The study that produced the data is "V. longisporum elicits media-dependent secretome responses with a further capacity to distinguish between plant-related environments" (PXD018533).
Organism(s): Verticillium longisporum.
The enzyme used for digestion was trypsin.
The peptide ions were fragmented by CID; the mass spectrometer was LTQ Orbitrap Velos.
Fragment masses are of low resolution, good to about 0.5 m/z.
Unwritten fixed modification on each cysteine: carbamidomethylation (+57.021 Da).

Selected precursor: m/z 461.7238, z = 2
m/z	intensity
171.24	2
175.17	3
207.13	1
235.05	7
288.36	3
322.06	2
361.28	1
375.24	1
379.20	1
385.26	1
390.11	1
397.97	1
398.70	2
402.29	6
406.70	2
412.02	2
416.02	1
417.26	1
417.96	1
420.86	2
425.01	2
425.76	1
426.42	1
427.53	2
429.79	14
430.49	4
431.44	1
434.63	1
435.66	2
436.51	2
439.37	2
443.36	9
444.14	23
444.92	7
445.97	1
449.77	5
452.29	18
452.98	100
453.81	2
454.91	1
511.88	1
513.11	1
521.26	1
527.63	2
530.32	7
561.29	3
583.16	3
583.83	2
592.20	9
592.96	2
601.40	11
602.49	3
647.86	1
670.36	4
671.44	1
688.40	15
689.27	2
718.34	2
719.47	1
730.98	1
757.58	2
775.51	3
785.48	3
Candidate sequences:
  M[Oxidation]SSAQNLR, probability 0.99
Modified residues: oxidation on M1
Formula: C35H63N13O14S
Monoisotopic mass: 921.4338 Da
Mass error: -0.8 ppm
Intensity explained: 51%
Precursor neutral mass: 921.433 Da
Interpreted peaks:
parent-H2O++: 452.98
y6: 688.40
y5: 601.40
b2: 235.05
y4: 530.32
y3: 402.29
y6-H2O: 670.36
y5 M+1: 602.49
y2: 288.36
y1: 175.17
y7: 775.51
y6 M+1: 689.27